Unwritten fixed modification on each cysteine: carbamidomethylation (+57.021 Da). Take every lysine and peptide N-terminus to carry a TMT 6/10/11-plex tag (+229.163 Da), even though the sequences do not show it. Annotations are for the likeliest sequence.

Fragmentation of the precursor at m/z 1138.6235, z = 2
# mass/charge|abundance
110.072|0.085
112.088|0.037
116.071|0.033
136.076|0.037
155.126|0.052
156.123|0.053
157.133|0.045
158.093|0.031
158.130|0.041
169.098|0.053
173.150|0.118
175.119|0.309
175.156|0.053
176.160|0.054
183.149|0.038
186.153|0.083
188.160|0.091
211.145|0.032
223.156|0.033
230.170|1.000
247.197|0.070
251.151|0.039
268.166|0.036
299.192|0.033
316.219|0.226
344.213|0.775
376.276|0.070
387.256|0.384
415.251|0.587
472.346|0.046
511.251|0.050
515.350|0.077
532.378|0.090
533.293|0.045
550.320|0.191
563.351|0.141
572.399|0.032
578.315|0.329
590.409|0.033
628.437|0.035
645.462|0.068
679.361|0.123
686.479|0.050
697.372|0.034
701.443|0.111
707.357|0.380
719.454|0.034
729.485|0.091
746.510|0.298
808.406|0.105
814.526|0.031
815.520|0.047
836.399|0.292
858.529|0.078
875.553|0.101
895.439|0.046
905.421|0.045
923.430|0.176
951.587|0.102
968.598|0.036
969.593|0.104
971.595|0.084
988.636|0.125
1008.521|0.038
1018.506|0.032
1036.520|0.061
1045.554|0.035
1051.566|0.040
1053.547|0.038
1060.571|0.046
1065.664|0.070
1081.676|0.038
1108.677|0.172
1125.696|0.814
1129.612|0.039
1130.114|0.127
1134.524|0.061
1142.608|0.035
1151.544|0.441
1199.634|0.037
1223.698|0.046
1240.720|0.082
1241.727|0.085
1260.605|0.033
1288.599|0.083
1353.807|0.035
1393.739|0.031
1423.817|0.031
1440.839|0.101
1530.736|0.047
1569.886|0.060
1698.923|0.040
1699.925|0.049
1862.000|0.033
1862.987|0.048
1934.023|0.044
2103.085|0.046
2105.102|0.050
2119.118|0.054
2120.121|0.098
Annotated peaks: 230.170: intact tag | 1125.696: y7 | 344.213: b1 | 415.251: b2 | 1151.544: b8 | 387.256: a2 | 707.357: b4 | 578.315: b3 | 175.119: y1 | 746.510: y4 | 836.399: b5 | 316.219: a1 | 550.320: a3 | 923.430: b6 | 1108.677: y7-17 | 563.351: y7^2 | 1130.114: prec-17^2 | 988.636: y6 | 679.361: a4 | 701.443: internal ETLK | 808.406: a5 | 1440.839: y10 | 875.553: y5 | 729.485: y4-17 | 532.378: y2 | 110.072: imm H | 1241.727: y8 13C | 1288.599: b9 | 1240.720: y8 | 858.529: y5-17 | 515.350: y2-17 | 645.462: y3 | 1036.520: b7 | 1134.524: b8-17 | 1569.886: y11 | 1699.925: y12 13C | 1530.736: b11 | 1223.698: y8-17 | 895.439: a6 | 905.421: b6-18 | 1698.923: y12 | 1051.566: b14^2 | 251.151: internal HL | 1129.612: prec-18^2 | 1008.521: a7 | 136.076: imm Y | 112.088: imm R-17 | 1353.807: y9 | 628.437: y3-17 | 1260.605: a9 | 223.156: internal HL-28 | 1862.000: y13 | 1018.506: b7-18 | 572.399: internal TLK | 158.093: y1-17 | 1423.817: y10-17
Candidates, best first:
1) NAYEESLDHLETLKR, probability 99%
Modified residues: only the fixed ones; Elemental formula: C94[13C]8H164N24[15N]2O32; Monoisotopic mass: 2275.2214 Da; Precursor error: +4.8 ppm; Explained intensity: 80%; Backbone bonds with an ion: 14 of 14; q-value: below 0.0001; Protein match: Myosin-1 (Myh1, Q5SX40); Order not fixed by the main ion series: none

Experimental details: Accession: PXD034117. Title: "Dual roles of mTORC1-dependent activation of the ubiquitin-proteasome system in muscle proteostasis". Source species: Mus musculus. Recorded for this sample: material: skeletal muscle. The digesting enzyme was trypsin. The measurements were made on Q Exactive HF.